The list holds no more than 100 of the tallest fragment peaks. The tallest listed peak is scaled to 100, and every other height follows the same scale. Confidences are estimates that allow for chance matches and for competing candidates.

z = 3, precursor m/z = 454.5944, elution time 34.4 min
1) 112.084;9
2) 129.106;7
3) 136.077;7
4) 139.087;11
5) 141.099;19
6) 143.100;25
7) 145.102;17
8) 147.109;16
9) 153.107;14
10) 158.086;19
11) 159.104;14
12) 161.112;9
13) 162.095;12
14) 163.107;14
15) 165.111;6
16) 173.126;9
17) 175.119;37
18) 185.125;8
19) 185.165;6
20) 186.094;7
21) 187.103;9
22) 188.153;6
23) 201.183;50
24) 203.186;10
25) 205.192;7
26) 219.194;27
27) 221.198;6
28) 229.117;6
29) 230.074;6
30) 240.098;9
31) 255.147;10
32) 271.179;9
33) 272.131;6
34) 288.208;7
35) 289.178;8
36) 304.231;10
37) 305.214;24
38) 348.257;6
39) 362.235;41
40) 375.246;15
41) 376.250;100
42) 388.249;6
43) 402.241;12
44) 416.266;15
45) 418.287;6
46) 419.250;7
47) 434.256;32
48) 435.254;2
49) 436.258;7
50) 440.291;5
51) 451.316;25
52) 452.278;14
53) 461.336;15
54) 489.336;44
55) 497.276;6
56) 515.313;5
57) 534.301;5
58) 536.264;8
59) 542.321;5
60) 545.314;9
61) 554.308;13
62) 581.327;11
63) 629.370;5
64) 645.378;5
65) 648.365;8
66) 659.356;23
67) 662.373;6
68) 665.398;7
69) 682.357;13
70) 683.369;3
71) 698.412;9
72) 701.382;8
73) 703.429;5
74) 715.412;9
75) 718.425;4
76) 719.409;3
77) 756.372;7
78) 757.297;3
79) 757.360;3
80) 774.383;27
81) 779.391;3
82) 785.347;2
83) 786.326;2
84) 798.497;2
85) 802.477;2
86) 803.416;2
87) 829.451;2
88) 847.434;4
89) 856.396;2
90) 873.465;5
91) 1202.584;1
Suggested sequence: (itraq8)-ALVDNEQLR
Est. probability: 99%
Alternative assignments: none
PTMs: an iTRAQ 8-plex tag on the N-terminus | Molecular formula: C51[13C]7H100N17[15N]O19 | Precursor error: -0.3 ppm | Backbone bonds with an ion: 8 of 8 | Observed mass: 1360.761 Da | Order not shown by the fragments: none
Fragment assignments:
* 175.119 = y1
* 271.179 = y2-NH3
* 288.208 = y2
* 305.214 = intact tag
* 348.257 = a1
* 376.250 = b1
* 416.266 = y3
* 461.336 = a2
* 489.336 = b2
* 545.314 = y4
* 659.356 = y5
* 703.429 = b4
* 756.372 = y6-H2O
* 757.360 = y6-NH3
* 774.383 = y6
* 873.465 = y7

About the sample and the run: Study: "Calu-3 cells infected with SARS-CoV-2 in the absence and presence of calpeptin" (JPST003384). Derived from Homo sapiens. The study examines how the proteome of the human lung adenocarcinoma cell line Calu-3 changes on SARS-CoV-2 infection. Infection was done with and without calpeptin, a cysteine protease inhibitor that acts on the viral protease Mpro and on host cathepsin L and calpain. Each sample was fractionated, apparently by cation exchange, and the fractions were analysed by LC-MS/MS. Conditions of this sample: strain: Calu-3; material: cells. The protease used was trypsin. Instrument of acquisition: TripleTOF 5600.